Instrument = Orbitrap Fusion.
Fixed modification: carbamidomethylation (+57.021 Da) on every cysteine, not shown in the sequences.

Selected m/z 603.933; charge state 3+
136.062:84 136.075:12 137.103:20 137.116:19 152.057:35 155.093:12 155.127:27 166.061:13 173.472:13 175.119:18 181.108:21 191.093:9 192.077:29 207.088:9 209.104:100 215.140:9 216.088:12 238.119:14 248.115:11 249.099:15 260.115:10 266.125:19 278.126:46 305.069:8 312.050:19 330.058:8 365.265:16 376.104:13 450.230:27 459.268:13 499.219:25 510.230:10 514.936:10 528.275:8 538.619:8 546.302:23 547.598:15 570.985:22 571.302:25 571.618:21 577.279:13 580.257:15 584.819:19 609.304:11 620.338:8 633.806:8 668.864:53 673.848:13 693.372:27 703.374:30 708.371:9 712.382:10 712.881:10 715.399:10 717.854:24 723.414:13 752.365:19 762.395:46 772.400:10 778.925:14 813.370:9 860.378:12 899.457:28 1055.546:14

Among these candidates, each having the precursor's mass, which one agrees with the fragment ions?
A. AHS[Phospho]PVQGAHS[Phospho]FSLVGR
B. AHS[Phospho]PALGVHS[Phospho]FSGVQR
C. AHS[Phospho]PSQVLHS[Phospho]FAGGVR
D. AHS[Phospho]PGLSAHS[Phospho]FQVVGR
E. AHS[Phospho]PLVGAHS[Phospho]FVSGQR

Answer: B
Matched ions (b and y): 4 for A, 11 for B, 5 for C, 4 for D and 9 for E.

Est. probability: 0.99
Peak labels: 175.119 -> y1+; 181.108 -> a2+; 191.093 -> b2-H2O+; 209.104 -> b2+; 278.126 -> b3-H3PO4+; 305.069 -> int(HS[Phospho]); 376.104 -> b3+; 450.230 -> y8-H3PO4++; 459.268 -> y4+; 499.219 -> y8++; 510.230 -> b10-H3PO4++; 546.302 -> y5+; 580.257 -> y15+++; 584.819 -> y11-H3PO4++; 620.338 -> y12-H3PO4++; 633.806 -> y11++; 668.864 -> y13-H3PO4++; 693.372 -> y6+; 715.399 -> b8-H3PO4+; 717.854 -> y13++; 752.365 -> y14-H3PO4++; 762.395 -> y7-H3PO4+; 813.370 -> b8+; 860.378 -> y7+; 899.457 -> y8-H3PO4+; 1055.546 -> y10-H3PO4+